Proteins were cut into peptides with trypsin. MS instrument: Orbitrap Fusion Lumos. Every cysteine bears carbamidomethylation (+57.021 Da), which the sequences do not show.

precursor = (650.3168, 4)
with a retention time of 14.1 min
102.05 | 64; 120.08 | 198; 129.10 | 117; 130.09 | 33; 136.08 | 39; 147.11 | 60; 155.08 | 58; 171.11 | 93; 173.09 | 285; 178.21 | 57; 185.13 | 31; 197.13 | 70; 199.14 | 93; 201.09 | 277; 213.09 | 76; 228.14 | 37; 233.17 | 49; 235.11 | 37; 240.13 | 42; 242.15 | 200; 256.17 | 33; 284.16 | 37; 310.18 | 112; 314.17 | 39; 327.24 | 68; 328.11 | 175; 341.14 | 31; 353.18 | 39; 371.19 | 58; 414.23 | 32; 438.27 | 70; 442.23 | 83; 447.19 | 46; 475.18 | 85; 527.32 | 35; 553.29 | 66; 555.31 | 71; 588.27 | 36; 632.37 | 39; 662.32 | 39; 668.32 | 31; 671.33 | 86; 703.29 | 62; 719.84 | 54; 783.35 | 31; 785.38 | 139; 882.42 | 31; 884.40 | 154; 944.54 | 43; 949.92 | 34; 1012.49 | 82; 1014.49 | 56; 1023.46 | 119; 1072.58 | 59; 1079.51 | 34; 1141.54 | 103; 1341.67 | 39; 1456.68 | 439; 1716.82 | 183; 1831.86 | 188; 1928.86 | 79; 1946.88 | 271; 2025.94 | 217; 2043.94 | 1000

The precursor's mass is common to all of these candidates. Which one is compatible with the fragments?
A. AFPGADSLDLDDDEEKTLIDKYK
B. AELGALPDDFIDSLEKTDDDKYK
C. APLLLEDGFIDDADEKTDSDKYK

Candidate B. Matched ions (b and y): 5 for A, 24 for B and 5 for C.

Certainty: almost certain, 99%
Identified fragments: 102.05 is Imm-E | 120.08 is Imm-F | 129.10 is y1-H2O | 130.09 is y1-NH3 | 136.08 is Imm-Y | 147.11 is y1 | 171.11 is internal LG | 173.09 is a2 | 185.13 is internal AL | 201.09 is b2 | 213.09 is internal PD | 242.15 is internal LGA | 310.18 is y2 | 314.17 is b3 | 328.11 is internal PDD | 353.18 is b4-H2O | 371.19 is b4 | 414.23 is a5 | 438.27 is y3 | 442.23 is b5 | 475.18 is internal PDDF | 527.32 is a6 | 553.29 is y4 | 555.31 is b6 | 588.27 is internal PDDFI | 662.32 is y11-H2O^2 | 668.32 is y5 | 671.33 is y11^2 | 703.29 is internal PDDFID | 719.84 is y12-H2O^2 | 783.35 is y6 | 785.38 is y13^2 | 882.42 is b9 | 884.40 is y7 | 1012.49 is y8 | 1023.46 is b19^2 | 1141.54 is y9 | 1341.67 is y11 | 1456.68 is y12 | 1716.82 is y14 | 1831.86 is y15 | 1928.86 is y16-H2O | 1946.88 is y16 | 2025.94 is y17-H2O | 2043.94 is y17